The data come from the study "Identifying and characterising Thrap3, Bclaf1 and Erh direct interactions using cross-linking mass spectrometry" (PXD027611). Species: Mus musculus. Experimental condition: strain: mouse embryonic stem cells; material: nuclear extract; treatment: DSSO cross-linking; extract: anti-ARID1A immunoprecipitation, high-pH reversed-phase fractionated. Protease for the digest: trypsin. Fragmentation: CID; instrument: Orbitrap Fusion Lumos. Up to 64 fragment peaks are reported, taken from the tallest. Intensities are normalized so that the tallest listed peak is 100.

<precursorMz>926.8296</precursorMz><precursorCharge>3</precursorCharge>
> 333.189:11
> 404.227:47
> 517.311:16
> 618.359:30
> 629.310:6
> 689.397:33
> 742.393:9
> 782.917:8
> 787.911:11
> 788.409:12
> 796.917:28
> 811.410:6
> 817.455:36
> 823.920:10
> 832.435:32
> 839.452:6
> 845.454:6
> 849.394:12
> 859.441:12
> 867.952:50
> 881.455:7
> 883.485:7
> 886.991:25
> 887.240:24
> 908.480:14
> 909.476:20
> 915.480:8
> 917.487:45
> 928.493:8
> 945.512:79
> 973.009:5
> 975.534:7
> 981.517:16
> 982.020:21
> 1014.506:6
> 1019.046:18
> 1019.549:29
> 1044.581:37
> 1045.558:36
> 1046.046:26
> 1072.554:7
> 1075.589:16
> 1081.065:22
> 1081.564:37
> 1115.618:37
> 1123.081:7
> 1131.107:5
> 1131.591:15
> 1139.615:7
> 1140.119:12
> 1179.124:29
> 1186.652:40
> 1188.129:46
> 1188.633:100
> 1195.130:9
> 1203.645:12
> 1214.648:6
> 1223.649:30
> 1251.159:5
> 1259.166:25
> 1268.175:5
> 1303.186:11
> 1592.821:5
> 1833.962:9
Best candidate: MLQQQLSNAQLHSLAAVQQATIAASR
Probability: 99%
Close rivals: nothing close
PTMs: none
Elemental formula: C117H200N38O38S
Theoretical neutral mass: 2777.4606 Da
Error: +2.3 ppm
Intensity explained: 85%
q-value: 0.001
Taxon: Mus musculus
Observed mass: 2777.467 Da
Termini: one end was not made by the enzyme
Residues whose order the peaks leave open: M1-L2, N8-A9, Q10-L14, S25-R26
Peak assignments: 333.189 is y3, 404.227 is y4, 517.311 is y5, 618.359 is y6, 629.310 is b5, 689.397 is y7, 742.393 is b6, 787.911 is b14-18^2+, 788.409 is b14-17^2+, 796.917 is b14^2+, 811.410 is b7-18, 817.455 is y8, 823.920 is b15-17^2+, 832.435 is b15^2+, 845.454 is y24^3+, 859.441 is b16-17^2+, 867.952 is b16^2+, 908.480 is b17-18^2+, 917.487 is b17^2+, 928.493 is y9-17, 945.512 is y9, 973.009 is b18-17^2+, 975.534 is y19^2+, 981.517 is b18^2+, 982.020 is b18^2+ isotope, 1014.506 is b9, 1019.046 is y20^2+, 1019.549 is y20^2+ isotope, 1044.581 is y10, 1072.554 is b20-17^2+, 1075.589 is y21^2+, 1081.065 is b20^2+, 1081.564 is b20^2+ isotope, 1115.618 is y11, 1123.081 is b21-17^2+, 1131.107 is y22-17^2+, 1131.591 is b21^2+, 1139.615 is y22^2+, 1140.119 is y22^2+ isotope, 1179.124 is b22-18^2+, 1186.652 is y12, 1188.129 is b22^2+, 1188.633 is b22^2+ isotope, 1195.130 is y23-17^2+, 1203.645 is y23^2+, 1214.648 is b23-18^2+, 1223.649 is b23^2+, 1259.166 is b24^2+, 1592.821 is b14, 1833.962 is b17